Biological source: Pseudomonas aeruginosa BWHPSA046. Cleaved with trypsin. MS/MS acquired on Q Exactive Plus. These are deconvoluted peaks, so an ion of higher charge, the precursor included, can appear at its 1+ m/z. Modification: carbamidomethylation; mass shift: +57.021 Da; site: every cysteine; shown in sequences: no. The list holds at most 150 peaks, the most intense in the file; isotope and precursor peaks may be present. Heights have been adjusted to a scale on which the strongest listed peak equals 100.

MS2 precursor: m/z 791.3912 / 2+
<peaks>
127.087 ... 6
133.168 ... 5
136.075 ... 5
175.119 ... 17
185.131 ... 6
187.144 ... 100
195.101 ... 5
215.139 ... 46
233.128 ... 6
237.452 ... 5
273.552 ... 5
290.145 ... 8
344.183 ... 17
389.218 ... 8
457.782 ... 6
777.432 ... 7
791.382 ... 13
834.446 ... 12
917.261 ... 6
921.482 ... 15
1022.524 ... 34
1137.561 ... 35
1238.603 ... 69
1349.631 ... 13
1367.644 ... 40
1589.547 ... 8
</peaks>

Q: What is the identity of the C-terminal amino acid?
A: Arginine, i.e. R.

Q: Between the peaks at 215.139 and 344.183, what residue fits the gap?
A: They sit 129.044 apart, and that matches glutamate (E) (residue mass 129.043).

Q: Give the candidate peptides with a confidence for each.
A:
* TLETDTSGQLFVDR (near certain, 99%)

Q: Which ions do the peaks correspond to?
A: 175.119 is y1 +R | 290.145 is y2 +D | 389.218 is y3 +V | 777.432 is y6 +QLF | 834.446 is y7 +G | 921.482 is y8 +S | 1022.524 is y9 +T | 1137.561 is y10 +D | 1238.603 is y11 +T | 1367.644 is y12 +E | 215.139 is b2 +TL | 344.183 is b3 +E | 1349.631 is y12-18 | 187.144 is a2

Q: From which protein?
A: Molybdenum cofactor biosynthesis protein B (O68798), residues 140 to 153; it is shared, with other genes numbering 1.

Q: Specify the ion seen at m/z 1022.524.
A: m/z 1022.524 is identified as y9, representing the last 9 residues (TSGQLFVDR), charge 1+.